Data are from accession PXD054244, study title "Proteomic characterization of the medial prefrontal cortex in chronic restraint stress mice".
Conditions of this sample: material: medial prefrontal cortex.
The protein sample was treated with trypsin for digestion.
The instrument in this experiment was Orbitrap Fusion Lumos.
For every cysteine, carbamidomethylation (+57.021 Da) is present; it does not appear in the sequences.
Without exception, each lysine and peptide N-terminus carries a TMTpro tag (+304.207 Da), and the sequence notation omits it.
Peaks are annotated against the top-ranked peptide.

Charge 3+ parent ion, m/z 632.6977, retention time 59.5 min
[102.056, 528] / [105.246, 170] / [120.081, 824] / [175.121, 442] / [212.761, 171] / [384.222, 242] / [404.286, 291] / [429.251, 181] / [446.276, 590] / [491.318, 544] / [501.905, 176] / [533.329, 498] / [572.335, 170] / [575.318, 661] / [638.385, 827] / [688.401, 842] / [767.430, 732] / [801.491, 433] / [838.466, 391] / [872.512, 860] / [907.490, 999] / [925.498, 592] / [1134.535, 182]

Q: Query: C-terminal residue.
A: Arginine, i.e. R.

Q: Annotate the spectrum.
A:
* 175.121 = y1+ +R
* 446.276 = y4+ +ASL
* 575.318 = y5+ +E
* 688.401 = y6+ +L
* 801.491 = y7+ +L
* 872.512 = y8+ +A
* 404.286 = b1+ +V
* 491.318 = b2+ +S
* 638.385 = b3+ +F
* 767.430 = b4+ +E
* 838.466 = b5+ +A
* 925.498 = b6+ +S
* 429.251 = y4-NH3+
* 907.490 = b6-H2O+
* 102.056 = E immonium
* 120.081 = F immonium

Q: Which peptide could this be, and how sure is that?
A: VSFEASVALLEASLR
Conf.: high

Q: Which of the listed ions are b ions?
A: b1, b2, b3, b4, b5 and b6.

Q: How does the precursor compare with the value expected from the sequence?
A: Theory gives m/z 632.6969; the error is then +1.3 ppm.

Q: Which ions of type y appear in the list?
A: y1, y4, y5, y6, y7 and y8.